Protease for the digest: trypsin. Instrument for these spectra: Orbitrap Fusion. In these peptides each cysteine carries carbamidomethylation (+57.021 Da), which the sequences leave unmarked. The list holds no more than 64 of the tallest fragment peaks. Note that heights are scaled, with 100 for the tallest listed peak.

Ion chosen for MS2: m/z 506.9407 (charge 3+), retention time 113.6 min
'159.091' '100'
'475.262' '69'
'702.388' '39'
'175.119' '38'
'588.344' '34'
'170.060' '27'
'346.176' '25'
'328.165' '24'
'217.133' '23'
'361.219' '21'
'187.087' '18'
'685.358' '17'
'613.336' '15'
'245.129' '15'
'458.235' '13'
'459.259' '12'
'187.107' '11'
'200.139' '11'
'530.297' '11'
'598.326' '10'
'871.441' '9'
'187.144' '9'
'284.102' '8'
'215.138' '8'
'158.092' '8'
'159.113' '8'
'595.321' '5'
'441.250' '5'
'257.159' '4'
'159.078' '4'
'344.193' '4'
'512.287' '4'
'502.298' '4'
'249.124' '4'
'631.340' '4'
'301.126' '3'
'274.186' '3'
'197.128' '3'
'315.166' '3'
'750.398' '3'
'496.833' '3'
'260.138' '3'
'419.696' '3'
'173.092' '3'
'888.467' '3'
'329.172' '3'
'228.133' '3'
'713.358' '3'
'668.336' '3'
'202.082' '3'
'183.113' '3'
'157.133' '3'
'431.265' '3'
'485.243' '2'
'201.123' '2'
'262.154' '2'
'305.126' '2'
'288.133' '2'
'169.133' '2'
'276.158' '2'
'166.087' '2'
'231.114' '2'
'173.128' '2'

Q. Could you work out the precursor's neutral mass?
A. 1517.800 Da = 3 × (m/z − 1.00728).

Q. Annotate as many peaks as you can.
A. 158.09: y1-NH3, 159.09: Imm-W, 159.11: int SV-CO, 173.09: int AT, 175.12: y1, 187.11: int SV, 187.14: int TL-CO, 197.13: int TL-H2O, 200.14: int NI-CO, 202.08: int NS, 215.14: int TL, 217.13: a2, 228.13: int NI, 231.11: int FT-H2O, 245.13: b2, 249.12: int FT, 257.16: y2-NH3, 260.14: int TW-CO, 274.19: y2, 288.13: int TW, 301.13: int WN, 315.17: int INS, 328.17: b3-H2O, 344.19: y3-NH3, 346.18: b3, 361.22: y3, 431.27: a4, 441.25: b4-H2O, 458.24: y4-NH3, 459.26: b4, 475.26: y4, 502.30: a5, 512.29: b5-H2O, 530.30: b5, 588.34: y5, 613.34: b6-H2O, 631.34: b6, 685.36: y6-NH3, 702.39: y6, 871.44: y7-NH3, 888.47: y7

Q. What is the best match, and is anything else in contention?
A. PFTLATWNINSVR
Confidence in the match: confident